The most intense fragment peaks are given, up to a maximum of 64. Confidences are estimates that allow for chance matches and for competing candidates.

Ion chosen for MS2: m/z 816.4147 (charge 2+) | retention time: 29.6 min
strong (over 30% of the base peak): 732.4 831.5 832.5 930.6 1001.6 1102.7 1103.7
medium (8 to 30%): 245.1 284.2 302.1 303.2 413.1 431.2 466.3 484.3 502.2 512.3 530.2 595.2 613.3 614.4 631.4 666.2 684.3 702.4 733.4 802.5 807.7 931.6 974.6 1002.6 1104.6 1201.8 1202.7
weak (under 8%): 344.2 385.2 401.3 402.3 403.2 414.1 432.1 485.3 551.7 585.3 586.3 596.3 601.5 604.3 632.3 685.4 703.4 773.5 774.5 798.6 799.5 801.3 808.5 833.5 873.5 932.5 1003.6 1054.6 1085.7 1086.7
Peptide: EGDEVTAVVTNVDRK, probability 99%
Modifications: none; Calculated mass: 1630.8162 Da; Error: -0.8 ppm; Share of listed intensity explained: 76%; Backbone bonds with an ion: 8 of 14; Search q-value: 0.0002; Observed mass: 1630.815 Da
Peaks accounted for:
284.2: b3-18
302.1: b3
303.2: y2
401.3: y3-17
403.2: a4
413.1: b4-18
431.2: b4
432.1: b4+i
502.2: a5
512.3: b5-18
530.2: b5
601.5: y11^2
613.3: b6-18
614.4: y5-17
631.4: y5 or b6
666.2: y12^2
684.3: b7-18
702.4: b7
732.4: y6
733.4: y6+i
773.5: a8
801.3: b8
807.7: precursor-18^2
831.5: y7
832.5: y7+i
930.6: y8
931.6: y8+i
1001.6: y9
1002.6: y9+i
1085.7: y10-17
1086.7: y10-17+i
1102.7: y10
1103.7: y10+i
1201.8: y11

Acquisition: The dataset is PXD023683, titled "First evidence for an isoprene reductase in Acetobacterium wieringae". Conditions of this sample: organism: enrichment culture (Acetobacterium wieringae and Comamonas sp.); material: cells; medium: H2/bicarbonate minimal medium; treatment: no isoprene; time: 10 days. Protease: trypsin. Fragmentation: HCD; instrument: Orbitrap Fusion Lumos. MS2 resolution: low (0.5 m/z tolerance).